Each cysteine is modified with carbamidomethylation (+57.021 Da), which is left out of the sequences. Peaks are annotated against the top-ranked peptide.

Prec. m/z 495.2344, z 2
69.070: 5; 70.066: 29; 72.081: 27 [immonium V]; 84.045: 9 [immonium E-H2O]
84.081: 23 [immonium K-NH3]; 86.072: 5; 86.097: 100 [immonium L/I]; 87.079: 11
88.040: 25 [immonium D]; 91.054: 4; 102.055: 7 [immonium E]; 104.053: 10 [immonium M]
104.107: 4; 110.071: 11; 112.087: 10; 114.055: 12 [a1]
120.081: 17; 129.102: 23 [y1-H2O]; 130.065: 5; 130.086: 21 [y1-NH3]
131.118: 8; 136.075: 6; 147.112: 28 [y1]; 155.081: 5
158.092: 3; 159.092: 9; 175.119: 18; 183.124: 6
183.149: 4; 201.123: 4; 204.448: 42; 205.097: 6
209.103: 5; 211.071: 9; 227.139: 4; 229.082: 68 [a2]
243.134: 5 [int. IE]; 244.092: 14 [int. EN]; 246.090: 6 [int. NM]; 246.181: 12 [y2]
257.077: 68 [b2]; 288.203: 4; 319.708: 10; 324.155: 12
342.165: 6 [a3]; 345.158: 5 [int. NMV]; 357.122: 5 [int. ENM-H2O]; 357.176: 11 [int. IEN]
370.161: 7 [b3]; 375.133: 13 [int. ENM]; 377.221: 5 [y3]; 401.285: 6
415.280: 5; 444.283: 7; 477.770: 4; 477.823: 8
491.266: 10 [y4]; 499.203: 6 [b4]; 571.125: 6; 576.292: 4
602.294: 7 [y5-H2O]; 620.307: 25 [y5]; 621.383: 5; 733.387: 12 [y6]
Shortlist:
1. (+26)-DDIENMVK: highly likely
PTMs: an acetaldehyde adduct on the N-terminus
Theoretical neutral mass: 988.4535 Da
Precursor mass error: +0.7 ppm
Backbone bonds with an ion: 6 of 7
Species: Mus musculus
Order not shown by the fragments: D1-D2

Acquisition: Sample species: Mus musculus. The sample: genotype: wild type; treatment: IgG control pull-down. The proteins were cleaved with trypsin. Mass spectrometer Q Exactive, fragmentation HCD.